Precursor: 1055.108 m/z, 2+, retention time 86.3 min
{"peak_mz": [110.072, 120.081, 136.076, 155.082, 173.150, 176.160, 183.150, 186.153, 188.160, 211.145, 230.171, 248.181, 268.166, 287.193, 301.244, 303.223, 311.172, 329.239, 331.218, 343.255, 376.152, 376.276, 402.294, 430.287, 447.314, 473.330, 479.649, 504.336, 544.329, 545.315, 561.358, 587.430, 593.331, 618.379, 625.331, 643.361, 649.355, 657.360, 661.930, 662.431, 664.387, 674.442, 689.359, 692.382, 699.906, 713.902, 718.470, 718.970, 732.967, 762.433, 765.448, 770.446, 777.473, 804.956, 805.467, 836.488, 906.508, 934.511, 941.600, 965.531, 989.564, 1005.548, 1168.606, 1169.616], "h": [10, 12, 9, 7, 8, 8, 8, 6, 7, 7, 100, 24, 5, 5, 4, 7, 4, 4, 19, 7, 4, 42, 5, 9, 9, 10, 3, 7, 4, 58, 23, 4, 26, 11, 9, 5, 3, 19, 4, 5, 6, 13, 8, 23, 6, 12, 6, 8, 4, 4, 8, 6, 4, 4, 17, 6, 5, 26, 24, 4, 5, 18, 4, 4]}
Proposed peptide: (tmt)-TVDFLEAYPGILGQK(tmt)
Match confidence: high
Mods: a TMT 6/10/11-plex tag on the N-terminus and a TMT 6/10/11-plex tag on K15; Intensity explained: 60%; Neutral mass: 2108.201 Da
Interpreted peaks: 120.08: F immonium; 136.08: Y immonium; 155.08: PG internal; 230.17: tag ion; 268.17: PGI internal; 303.22: a1; 331.22: b1; 376.28: y1; 402.29: a2; 430.29: b2; 504.34: y2; 544.33: y3-17; 545.32: b3; 561.36: y3; 664.39: a4; 674.44: y4; 692.38: b4; 777.47: a5; 805.47: b5; 934.51: b6; 941.60: y7; 1005.55: b7; 1168.61: b8; 1169.62: b8 iso1

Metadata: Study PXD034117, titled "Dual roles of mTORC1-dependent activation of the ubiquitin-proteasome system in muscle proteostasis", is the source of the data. The sample under study is from Mus musculus. Proteomics of mouse muscle with chronic mTORC1 stimulation through muscle-specific Tsc1 deletion, with or without PKB/Akt stimulation, compared with controls. The study tests how mTORC1 drives ubiquitin-proteasome system stimulation and muscle atrophy. Sample details: material: skeletal muscle. Cleavage enzyme: trypsin. Note that the instrument was Q Exactive HF.